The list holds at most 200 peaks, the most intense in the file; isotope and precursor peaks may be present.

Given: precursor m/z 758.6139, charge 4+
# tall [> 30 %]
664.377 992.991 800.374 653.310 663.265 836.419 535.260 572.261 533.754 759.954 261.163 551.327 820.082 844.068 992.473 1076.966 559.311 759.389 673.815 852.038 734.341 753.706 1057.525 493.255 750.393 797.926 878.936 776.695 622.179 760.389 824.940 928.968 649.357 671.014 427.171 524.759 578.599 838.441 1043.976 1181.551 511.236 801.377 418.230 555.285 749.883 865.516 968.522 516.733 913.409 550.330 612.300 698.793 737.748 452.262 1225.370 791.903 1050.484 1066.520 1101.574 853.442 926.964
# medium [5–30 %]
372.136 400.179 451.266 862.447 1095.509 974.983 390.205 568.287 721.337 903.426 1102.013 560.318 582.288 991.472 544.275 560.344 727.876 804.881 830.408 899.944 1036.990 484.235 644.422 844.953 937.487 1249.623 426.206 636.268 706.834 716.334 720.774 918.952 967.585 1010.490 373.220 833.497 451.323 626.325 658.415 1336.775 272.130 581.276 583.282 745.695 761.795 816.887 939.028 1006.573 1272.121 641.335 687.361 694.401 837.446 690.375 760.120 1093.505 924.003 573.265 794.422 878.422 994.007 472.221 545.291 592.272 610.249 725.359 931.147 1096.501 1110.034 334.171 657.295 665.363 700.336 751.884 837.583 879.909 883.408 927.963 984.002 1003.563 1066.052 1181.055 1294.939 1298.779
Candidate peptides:
1. GDVQATVETFMEEVKTSLETGDNVYLR	99%
Mods: none
Chemical formula: C130H207N33O48S
Calculated mass: 3030.4492 Da
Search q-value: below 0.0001
Protein: DNA-binding protein HU (BB050_01085, A0A1G5AT11)
Position in protein: 19-45
Precursor neutral mass: 3030.426 Da
Stretches of unproven order: G1-Q4, A5-T6, T9-F10, V14-T16, S17-L18, Y25-R27
Ions assigned: y6++ = 390.205 | b4 = 400.179 | y3 = 451.266 | y9-H2O++ = 524.759 | y9++ = 533.754 | y4 = 550.330 | b6 = 572.261 | b6 13C = 573.265 | b7-H2O = 653.310 | y5 = 664.377 | y14++ = 797.926 | b8 = 800.374 | b8 13C = 801.377 | y7 = 836.419 | y15-H2O++ = 853.442 | y15++ = 862.447 | b16++ = 883.408 | y16++ = 926.964 | y8 = 937.487 | b18-NH3++ = 974.983 | y17++ = 992.473 | y18-NH3++ = 1057.525 | y9 = 1066.520 | y20++ = 1181.055 | y11-NH3 = 1249.623 | y22-H2O++ = 1272.121

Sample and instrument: Derived from Flavobacterium sp. F52. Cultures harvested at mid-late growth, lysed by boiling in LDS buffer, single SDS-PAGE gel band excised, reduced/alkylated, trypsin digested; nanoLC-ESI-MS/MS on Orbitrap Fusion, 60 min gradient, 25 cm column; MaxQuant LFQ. Sample conditions: strain: DSM2064 (UW101); material: whole cells; medium: minimal A medium with glucose. Digestion of the proteins employed trypsin. Instrument = Orbitrap Fusion.